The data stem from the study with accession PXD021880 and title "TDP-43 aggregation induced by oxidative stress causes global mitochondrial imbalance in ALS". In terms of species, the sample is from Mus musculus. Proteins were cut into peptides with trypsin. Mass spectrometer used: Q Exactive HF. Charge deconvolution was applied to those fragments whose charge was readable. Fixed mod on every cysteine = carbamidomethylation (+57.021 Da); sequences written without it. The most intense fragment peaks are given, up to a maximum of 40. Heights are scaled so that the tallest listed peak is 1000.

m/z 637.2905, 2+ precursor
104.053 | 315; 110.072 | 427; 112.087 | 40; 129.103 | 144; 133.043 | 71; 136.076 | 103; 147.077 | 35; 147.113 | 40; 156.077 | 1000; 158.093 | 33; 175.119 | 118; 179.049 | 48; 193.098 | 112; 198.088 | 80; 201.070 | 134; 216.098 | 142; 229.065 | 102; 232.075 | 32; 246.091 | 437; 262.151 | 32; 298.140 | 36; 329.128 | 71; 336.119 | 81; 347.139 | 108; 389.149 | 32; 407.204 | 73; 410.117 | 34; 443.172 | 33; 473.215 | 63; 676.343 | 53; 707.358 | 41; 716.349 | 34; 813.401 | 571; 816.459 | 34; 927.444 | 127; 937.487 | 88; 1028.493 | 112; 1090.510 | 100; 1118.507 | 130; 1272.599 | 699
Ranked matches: {"MNTNPSRGPYH": "99%"}
Mods: none
Elemental formula: C53H80N18O17S
Error: -0.4 ppm
Intensity explained: 68%
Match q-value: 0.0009
Measured neutral mass: 1272.566 Da
Peptide ends: one end was not made by the enzyme
Fragment annotation:
- 156.077: y1
- 473.215: y4
- 716.349: y6
- 813.401: y7
- 407.204: y7++
- 927.444: y8
- 1028.493: y9
- 246.091: b2
- 347.139: b3
- 1118.507: b10
- 229.065: b2-NH3
- 329.128: b3-H2O
- 443.172: b4-H2O
- 1090.510: a10
- 198.088: int(NT-H2O)
- 216.098: int(NT)
- 104.053: imm(M)
- 110.072: imm(H)
- 112.087: imm(R-NH3)
- 136.076: imm(Y)